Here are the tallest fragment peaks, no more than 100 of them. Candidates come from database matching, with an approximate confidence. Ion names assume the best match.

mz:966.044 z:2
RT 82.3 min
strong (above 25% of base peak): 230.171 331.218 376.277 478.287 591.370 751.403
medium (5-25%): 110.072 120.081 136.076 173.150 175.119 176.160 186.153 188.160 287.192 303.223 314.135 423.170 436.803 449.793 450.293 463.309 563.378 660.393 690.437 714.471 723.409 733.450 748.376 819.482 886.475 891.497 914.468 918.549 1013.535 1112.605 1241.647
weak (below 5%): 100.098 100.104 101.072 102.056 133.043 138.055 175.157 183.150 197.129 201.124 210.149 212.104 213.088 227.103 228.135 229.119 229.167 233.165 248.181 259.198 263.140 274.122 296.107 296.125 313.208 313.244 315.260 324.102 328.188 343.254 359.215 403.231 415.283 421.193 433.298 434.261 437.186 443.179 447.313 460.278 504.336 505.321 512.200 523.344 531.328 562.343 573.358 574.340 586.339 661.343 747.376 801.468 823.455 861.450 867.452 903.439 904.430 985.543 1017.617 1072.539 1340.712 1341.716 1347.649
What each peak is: 376.277 [y1 +K[+229.1629]] | 463.309 [y2 +S] | 690.437 [y4 +VQ] | 819.482 [y5 +E] | 918.549 [y6 +V] | 1017.617 [y7 +V] | 331.218 [b1 +[+229.1629]-T] | 478.287 [b2 +F] | 591.370 [b3 +L] | 751.403 [b4 +C[+57.0215]] | 914.468 [b5 +Y] | 1013.535 [b6 +V] | 1112.605 [b7 +V] | 1241.647 [b8 +E] | 1340.712 [b9 +V] | 574.340 [y3-NH3] | 801.468 [y5-H2O] | 460.278 [b2-H2O] | 573.358 [b3-H2O] | 303.223 [a1] | 450.293 [a2] | 563.378 [a3] | 723.409 [a4] | 886.475 [a5] | 985.543 [a6] | 201.124 [int VE-CO] | 228.135 [int VQ] | 229.119 [int VE] | 263.140 [int YV] | 274.122 [int LC[+57.0215]] | 296.107 [int C[+57.0215]Y-CO] | 324.102 [int C[+57.0215]Y] | 328.188 [int VVE] | 421.193 [int FLC[+57.0215]] | 423.170 [int C[+57.0215]YV] | 437.186 [int LC[+57.0215]Y] | 101.072 [imm. Q] | 102.056 [imm. E] | 120.081 [imm. F] | 133.043 [imm. C(cam)] | 136.076 [imm. Y] | 230.171 [tag ion] | 1341.716 [b9 M+1]
Rank 1: [+229.1629]-TFLC[+57.0215]YVVEVQSK[+229.1629] (confident)
Mods: a TMT 6/10/11-plex tag on the N-terminus, carbamidomethylation on C4 and a TMT 6/10/11-plex tag on K12
Elemental formula: C83[13C]8H145N17[15N]2O24S
Calculated monoisotopic mass: 1930.0640 Da
Explained intensity: 68%
Cleavages seen: 11 of 11
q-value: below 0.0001
Precursor neutral mass: 1930.073 Da
Stretches of unproven order: none

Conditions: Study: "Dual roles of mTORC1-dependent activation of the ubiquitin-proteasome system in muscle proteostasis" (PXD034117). Derived from Mus musculus. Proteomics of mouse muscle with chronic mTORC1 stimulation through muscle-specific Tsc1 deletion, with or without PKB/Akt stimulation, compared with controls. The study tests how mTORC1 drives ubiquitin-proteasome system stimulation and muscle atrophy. The sample: material: skeletal muscle. Enzyme used for proteolysis: trypsin. The instrument used was Q Exactive HF.